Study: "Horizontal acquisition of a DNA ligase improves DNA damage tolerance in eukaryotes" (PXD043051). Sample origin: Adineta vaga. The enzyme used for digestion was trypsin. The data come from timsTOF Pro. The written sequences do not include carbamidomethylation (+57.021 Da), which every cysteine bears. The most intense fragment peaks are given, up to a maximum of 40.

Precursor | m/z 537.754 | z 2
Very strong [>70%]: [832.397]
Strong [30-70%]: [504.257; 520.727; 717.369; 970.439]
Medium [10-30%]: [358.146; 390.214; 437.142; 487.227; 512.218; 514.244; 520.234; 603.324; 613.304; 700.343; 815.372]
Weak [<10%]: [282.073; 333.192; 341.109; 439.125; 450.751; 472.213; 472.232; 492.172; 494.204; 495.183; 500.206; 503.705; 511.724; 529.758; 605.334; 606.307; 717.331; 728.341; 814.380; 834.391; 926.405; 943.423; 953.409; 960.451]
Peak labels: y2+ +WK at 333.19, y3+ +G at 390.21, y4+ +N at 504.26, y5+ +V at 603.32, y6+ +N at 717.37, y7+ +D at 832.40, y8+ +Q at 960.45, y4-NH3+ at 487.23, y6-NH3+ at 700.34, y7-H2O+ at 814.38, y7-NH3+ at 815.37, y8-NH3+ at 943.42, y8-NH3++ at 472.21, b3-NH3+ at 341.11
Candidate peptides:
1. NQDNVNGWK | 99%
Mods: none; Elemental formula: C45H67N15O16; Cleavages seen: 7 of 8; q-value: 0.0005; Observed mass: 1073.493 Da